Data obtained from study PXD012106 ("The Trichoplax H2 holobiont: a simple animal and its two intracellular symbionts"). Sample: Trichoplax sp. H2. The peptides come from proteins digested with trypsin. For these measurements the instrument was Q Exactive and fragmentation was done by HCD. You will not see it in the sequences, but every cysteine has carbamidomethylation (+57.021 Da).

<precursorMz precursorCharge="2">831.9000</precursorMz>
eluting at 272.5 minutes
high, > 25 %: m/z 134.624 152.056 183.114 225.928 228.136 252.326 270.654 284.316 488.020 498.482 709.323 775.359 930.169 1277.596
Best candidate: LNSASTSNLDLENER (0.60)
Neutral mass: 1661.785 Da
Peak annotations:
b(8)	775.359
y(11)	1277.596
y(13)-H2O^2	709.323
b(2)	228.136